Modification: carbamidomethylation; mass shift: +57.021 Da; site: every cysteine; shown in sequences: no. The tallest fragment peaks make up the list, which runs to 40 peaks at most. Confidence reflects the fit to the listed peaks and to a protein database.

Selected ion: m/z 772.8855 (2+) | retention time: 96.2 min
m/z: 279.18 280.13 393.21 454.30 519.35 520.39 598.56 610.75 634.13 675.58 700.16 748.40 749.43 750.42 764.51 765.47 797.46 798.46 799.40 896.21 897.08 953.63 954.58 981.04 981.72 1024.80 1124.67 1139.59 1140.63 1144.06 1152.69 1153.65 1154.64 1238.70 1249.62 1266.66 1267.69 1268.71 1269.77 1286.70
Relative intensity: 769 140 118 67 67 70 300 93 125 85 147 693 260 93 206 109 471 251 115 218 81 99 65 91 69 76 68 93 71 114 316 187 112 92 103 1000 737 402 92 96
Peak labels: 279.18 -> y2+ +PY; 393.21 -> y3+ +N; 797.46 -> y7+; 953.63 -> y8+ +R; 1139.59 -> y9+ +W; 1286.70 -> y10+ +F; 748.40 -> b6+; 520.39 -> b9++ +PPP; 1152.69 -> b10+ +L; 1266.66 -> b11+ +N; 634.13 -> b11++; 1249.62 -> b11-NH3+; 1124.67 -> a10+; 1238.70 -> a11+; 749.43 -> b6+ iso1; 798.46 -> y7+ iso1; 954.58 -> y8+ iso1; 1140.63 -> y9+ iso1; 1153.65 -> b10+ iso1; 1267.69 -> b11+ iso1
Possible sequences: {"NGSFWRPPPLNPY": "99%"}
Modifications: none; Mass error: -0.5 ppm; Bonds covered: 7 of 12; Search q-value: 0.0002; From protein: U2 snRNP-associated SURP motif-containing protein (U2SURP, O15042); Position in protein: 499-511; Taxon: Homo sapiens; Stretches of unproven order: N1-S3, P12-Y13

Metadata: The sample originates from Homo sapiens. The sample: strain: HEK293 Flp-In T-REx; material: centrosome-nucleus complexes; extract: streptavidin pull-down (BioID). Cleaved with trypsin. The measurements used Orbitrap Fusion as the mass spectrometer and CID for fragmentation. Low-resolution MS/MS; allow 0.5 m/z on fragment masses.